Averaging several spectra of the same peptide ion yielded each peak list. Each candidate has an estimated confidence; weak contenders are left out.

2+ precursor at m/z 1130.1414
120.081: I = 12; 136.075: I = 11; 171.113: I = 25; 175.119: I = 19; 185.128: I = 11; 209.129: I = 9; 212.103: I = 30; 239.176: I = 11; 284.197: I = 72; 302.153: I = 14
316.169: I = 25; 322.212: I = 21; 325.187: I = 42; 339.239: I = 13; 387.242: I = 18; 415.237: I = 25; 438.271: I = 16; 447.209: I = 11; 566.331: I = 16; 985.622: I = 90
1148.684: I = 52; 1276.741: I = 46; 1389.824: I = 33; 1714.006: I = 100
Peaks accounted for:
120.081 → imm F
136.075 → imm Y
171.113 → b(2)
175.119 → y(1)
185.128 → int AL
212.103 → int PN
284.197 → b(3)
316.169 → int ALM
325.187 → int PNL
387.242 → a(4)
415.237 → b(4)
438.271 → int PNLL
447.209 → int ALMM
566.331 → y(10)-NH3^2+
985.622 → y(9)
1148.684 → y(10)
1276.741 → y(11)
1389.824 → y(12)
1714.006 → y(15)
Candidates, best first:
  VALMMPNLLQYPVALFGILR [0.90]
PTMs: none; Theoretical neutral mass: 2258.2683 Da; Protein: Long-chain-fatty-acid--CoA ligase (fadD, P69451); Protein positions: 77-96; Protein's organism: Escherichia coli

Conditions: This sample is of Escherichia coli origin. Fragmentation technique: HCD.